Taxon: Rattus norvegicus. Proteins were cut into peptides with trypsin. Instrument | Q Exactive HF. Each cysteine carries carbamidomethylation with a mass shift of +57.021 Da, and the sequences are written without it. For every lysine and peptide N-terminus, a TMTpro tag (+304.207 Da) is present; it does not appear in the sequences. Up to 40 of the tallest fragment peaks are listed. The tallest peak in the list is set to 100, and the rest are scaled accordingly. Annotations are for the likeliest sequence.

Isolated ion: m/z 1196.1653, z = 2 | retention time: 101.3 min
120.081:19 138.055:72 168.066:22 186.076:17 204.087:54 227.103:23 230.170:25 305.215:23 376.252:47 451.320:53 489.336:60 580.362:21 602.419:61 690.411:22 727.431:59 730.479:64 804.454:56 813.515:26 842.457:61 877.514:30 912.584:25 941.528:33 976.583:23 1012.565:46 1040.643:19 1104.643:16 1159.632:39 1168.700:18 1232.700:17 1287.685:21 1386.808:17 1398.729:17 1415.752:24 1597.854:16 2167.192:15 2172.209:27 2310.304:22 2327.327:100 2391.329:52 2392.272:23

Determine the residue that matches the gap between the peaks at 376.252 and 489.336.
The gap amounts to 113.084; the matching residue is leucine or isoleucine (L/I) at residue mass 113.084.

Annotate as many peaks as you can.
immonium F 120.08
intact tag 305.22
b1 376.25
y1 451.32
b2 489.34
y2 580.36
b3 602.42
y3 727.43
b4 730.48
b5-CH4SO 813.52
y4 842.46
b5 877.51
b6-CH4SO 912.58
y5 941.53
b6 976.58
y6 1012.57
b7-CH4SO 1040.64
b7 1104.64
y7 1159.63
b8-CH4SO 1168.70
b8 1232.70
y8 1287.69
b10-CH4SO 1386.81
y9-NH3 1398.73
y9 1415.75
y11-CH4SO 1597.85
prec 2391.33

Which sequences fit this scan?
ALLQM(ox)VQQFAVDFEK (99%)

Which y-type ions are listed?
y1, y2, y3, y4, y5, y6, y7, y8 and y9.

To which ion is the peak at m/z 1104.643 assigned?
You are looking at b7 at m/z 1104.643, which corresponds to the first 7 residues (ALLQMVQ), charge 1+.

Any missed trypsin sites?
There are none.